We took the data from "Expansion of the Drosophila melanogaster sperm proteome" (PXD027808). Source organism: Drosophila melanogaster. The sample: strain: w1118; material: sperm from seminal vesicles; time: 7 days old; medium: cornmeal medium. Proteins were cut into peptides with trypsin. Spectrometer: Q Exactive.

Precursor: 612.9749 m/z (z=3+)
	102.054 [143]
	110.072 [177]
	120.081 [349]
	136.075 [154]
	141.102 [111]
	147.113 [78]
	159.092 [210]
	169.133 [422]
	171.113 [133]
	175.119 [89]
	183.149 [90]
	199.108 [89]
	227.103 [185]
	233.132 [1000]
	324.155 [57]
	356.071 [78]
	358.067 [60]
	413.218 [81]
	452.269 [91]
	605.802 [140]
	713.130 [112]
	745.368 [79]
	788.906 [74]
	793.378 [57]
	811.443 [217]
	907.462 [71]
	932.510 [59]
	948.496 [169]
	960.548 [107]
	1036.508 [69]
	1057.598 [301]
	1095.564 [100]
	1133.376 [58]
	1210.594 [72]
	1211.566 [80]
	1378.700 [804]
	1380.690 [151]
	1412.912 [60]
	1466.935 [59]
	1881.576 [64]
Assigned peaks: 110.07 imm. H | 120.08 imm. F | 136.08 imm. Y | 171.11 int(PT-CO) | 175.12 y1 | 199.11 int(PT) | 233.13 a2 | 605.80 y9++ | 788.91 y13++ | 811.44 y6 | 948.50 y7 | 1095.56 y8 | 1210.59 y9 | 1378.70 y11
Best match: M[+15.9949]LPTPAN[+0.9840]FHYVFNLR - 0.95
Share of listed intensity explained: 55% | Backbone bonds with an ion: 7 of 14 | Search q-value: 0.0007 | From protein: Male fertility factor kl3 (kl-3, A8Y5B7) | Organism: Drosophila melanogaster | Precursor neutral mass: 1835.903 Da